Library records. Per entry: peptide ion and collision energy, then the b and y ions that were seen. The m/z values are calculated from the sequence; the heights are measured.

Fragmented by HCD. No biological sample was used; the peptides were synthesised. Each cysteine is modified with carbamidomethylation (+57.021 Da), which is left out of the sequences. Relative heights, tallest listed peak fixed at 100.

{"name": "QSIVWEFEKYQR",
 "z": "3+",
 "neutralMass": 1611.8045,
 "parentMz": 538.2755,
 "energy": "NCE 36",
 "m_z": [175.119, 216.098, 297.672, 303.178, 329.182, 435.727, 466.241, 500.248, 593.288, 594.336, 642.822, 723.378, 742.880, 870.447, 999.489, 1185.569, 1284.637],
 "int": [29, 18, 10, 19, 2, 30, 67, 21, 54, 71, 20, 59, 2, 100, 73, 23, 5],
 "assignment": ["y_1", "b_2", "y_4 2+", "y_2", "b_3", "y_6 2+", "y_3", "y_7 2+", "y_8 2+", "y_4", "y_9 2+", "y_5", "y_11 2+", "y_6", "y_7", "y_8", "y_9"]}

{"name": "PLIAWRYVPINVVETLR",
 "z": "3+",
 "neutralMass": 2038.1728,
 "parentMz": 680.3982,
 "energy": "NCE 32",
 "m_z": [175.119, 211.144, 288.203, 324.228, 369.227, 389.251, 395.265, 450.758, 500.292, 518.293, 520.809, 548.819, 617.362, 662.382, 711.916, 716.430, 729.925, 822.965, 830.473, 858.483, 900.509, 915.025, 943.557, 971.567, 999.577, 1040.610, 1209.714, 1323.757],
 "int": [27, 54, 4, 7, 7, 7, 4, 16, 18, 18, 10, 16, 37, 12, 3, 16, 7, 22, 46, 63, 12, 100, 9, 45, 34, 30, 3, 6],
 "assignment": ["y_1", "b_2", "y_2", "b_3", "b_6 2+", "y_3", "b_4", "b_7 2+", "b_8 2+", "y_4", "y_9 2+", "b_9 2+", "y_5", "b_11 2+", "b_12 2+", "y_6", "y_12 2+", "y_13 2+", "y_7", "y_14 2+", "b_7", "y_15 2+", "y_8", "y_16 2+", "b_8", "y_9", "b_10", "b_11"]}

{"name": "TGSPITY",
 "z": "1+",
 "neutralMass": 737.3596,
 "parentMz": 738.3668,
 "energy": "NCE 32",
 "m_z": [159.076, 182.081, 246.108, 283.129, 343.161, 456.245, 493.266, 557.293],
 "int": [14, 19, 23, 81, 51, 52, 100, 26],
 "assignment": ["b_2", "y_1", "b_3", "y_2", "b_4", "b_5", "y_4", "b_6"]}

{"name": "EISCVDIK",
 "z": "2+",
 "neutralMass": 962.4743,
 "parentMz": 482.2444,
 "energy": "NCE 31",
 "m_z": [147.113, 243.134, 260.197, 317.665, 361.181, 375.224, 474.292, 634.323, 721.355, 834.439],
 "int": [21, 7, 43, 5, 12, 24, 28, 24, 100, 2],
 "assignment": ["y_1", "b_2", "y_2", "y_5 2+", "y_6 2+", "y_3", "y_4", "y_5", "y_6", "y_7"]}

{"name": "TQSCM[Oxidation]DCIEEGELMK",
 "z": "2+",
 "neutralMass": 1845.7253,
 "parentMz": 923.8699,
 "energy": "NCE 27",
 "m_z": [147.113, 230.114, 278.153, 317.146, 391.237, 477.176, 577.301, 706.344, 739.239, 765.801, 809.317, 835.387, 873.346, 948.471, 1012.353, 1108.501, 1141.396, 1223.528, 1270.438, 1370.564, 1530.594, 1617.626],
 "int": [15, 100, 16, 23, 12, 3, 25, 17, 4, 16, 45, 35, 5, 11, 6, 14, 4, 21, 3, 28, 19, 37],
 "assignment": ["y_1", "b_2", "y_2", "b_3", "y_3", "b_4", "y_5", "y_6", "b_6", "y_12 2+", "y_13 2+", "y_7", "y_14 2+", "y_8", "b_8", "y_9", "b_9", "y_10", "b_10", "y_11", "y_12", "y_13"]}

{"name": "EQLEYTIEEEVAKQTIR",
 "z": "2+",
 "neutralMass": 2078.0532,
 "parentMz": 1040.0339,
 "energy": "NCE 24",
 "m_z": [175.119, 258.108, 371.193, 389.251, 500.235, 517.309, 645.404, 663.298, 708.888, 716.441, 764.346, 790.420, 815.510, 854.941, 877.430, 911.483, 944.552, 975.513, 1006.473, 1073.595, 1202.638, 1315.722, 1363.626, 1416.769, 1579.833, 1690.817, 1708.875, 1821.959],
 "int": [32, 20, 13, 15, 26, 32, 35, 20, 14, 45, 26, 45, 31, 59, 15, 87, 33, 44, 13, 48, 100, 45, 14, 69, 52, 21, 29, 15],
 "assignment": ["y_1", "b_2", "b_3", "y_3", "b_4", "y_4", "y_5", "b_5", "y_12 2+", "y_6", "b_6", "y_13 2+", "y_7", "y_14 2+", "b_7", "y_15 2+", "y_8", "y_16 2+", "b_8", "y_9", "y_10", "y_11", "b_11", "y_12", "y_13", "b_14", "y_14", "y_15"]}

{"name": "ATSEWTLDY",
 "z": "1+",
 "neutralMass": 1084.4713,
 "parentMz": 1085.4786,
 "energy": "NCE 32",
 "m_z": [173.092, 182.081, 297.108, 389.167, 410.192, 575.246, 676.294, 697.319, 789.378, 904.405],
 "int": [42, 11, 51, 100, 15, 68, 72, 11, 16, 10],
 "assignment": ["b_2", "y_1", "y_2", "b_4", "y_3", "b_5", "b_6", "y_5", "b_7", "b_8"]}

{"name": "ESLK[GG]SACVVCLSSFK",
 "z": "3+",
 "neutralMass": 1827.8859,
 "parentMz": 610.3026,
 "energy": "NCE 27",
 "m_z": [147.113, 217.082, 294.181, 330.172, 371.184, 381.213, 420.718, 445.705, 468.245, 470.252, 495.240, 550.267, 572.304, 581.329, 730.373, 741.360, 750.371, 806.913, 840.428, 850.429, 890.404, 939.497, 989.472, 1088.541, 1099.527, 1170.565, 1257.597],
 "int": [5, 4, 4, 2, 10, 7, 12, 3, 19, 2, 3, 6, 4, 25, 5, 100, 10, 6, 81, 4, 12, 25, 12, 2, 9, 2, 3],
 "assignment": ["y_1", "b_2", "y_2", "b_5 2+", "y_6 2+", "y_3", "y_7 2+", "b_7 2+", "y_4", "y_8 2+", "b_8 2+", "y_9 2+", "b_4", "y_5", "b_6", "y_6", "y_12 2+", "y_13 2+", "y_7", "y_14 2+", "b_7", "y_8", "b_8", "b_9", "y_9", "y_10", "y_11"]}

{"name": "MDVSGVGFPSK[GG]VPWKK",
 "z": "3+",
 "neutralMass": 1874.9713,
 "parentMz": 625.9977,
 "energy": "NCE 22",
 "m_z": [147.113, 247.075, 346.143, 433.175, 490.197, 542.319, 558.340, 589.265, 615.853, 644.364, 646.286, 657.408, 693.898, 722.409, 765.925, 793.355, 815.459, 872.973, 1083.631, 1287.721],
 "int": [1, 45, 18, 7, 3, 15, 9, 4, 5, 37, 1, 2, 11, 45, 100, 2, 64, 48, 9, 1],
 "assignment": ["y_1", "b_2", "b_3", "b_4", "b_5", "y_8 2+", "y_4", "b_6", "y_9 2+", "y_10 2+", "b_7", "y_5", "y_11 2+", "y_12 2+", "y_13 2+", "b_8", "y_14 2+", "y_15 2+", "y_8", "y_10"]}

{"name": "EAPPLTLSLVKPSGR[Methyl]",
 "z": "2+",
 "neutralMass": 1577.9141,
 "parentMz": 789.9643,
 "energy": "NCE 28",
 "m_z": [201.087, 430.241, 558.336, 609.324, 641.398, 657.404, 689.924, 722.408, 725.443, 770.488, 857.520, 970.604, 1021.593, 1071.652, 1184.736, 1281.789],
 "int": [2, 5, 4, 1, 2, 3, 100, 2, 2, 2, 7, 5, 1, 4, 1, 7],
 "assignment": ["b_2", "y_4", "y_5", "b_6", "y_12 2+", "y_6", "y_13 2+", "b_7", "y_14 2+", "y_7", "y_8", "y_9", "b_10", "y_10", "y_11", "y_12"]}

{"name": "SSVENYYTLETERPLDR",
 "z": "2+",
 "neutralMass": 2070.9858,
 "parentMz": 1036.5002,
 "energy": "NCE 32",
 "m_z": [175.071, 175.119, 274.140, 290.146, 403.182, 500.283, 517.225, 564.804, 615.328, 656.384, 680.289, 696.859, 778.391, 835.413, 843.352, 886.474, 899.934, 944.400, 949.468, 1128.601, 1186.526, 1229.648, 1392.712, 1572.718, 1782.854, 1897.881],
 "int": [6, 100, 6, 7, 8, 44, 7, 3, 6, 9, 13, 8, 9, 31, 2, 6, 7, 2, 4, 2, 1, 3, 2, 9, 3, 24],
 "assignment": ["b_2", "y_1", "b_3", "y_2", "b_4", "y_4", "b_5", "y_9 2+", "y_10 2+", "y_5", "b_6", "y_11 2+", "y_12 2+", "y_13 2+", "b_7", "y_7", "y_14 2+", "b_8", "y_15 2+", "y_9", "b_10", "y_10", "y_11", "b_13", "b_15", "b_16"]}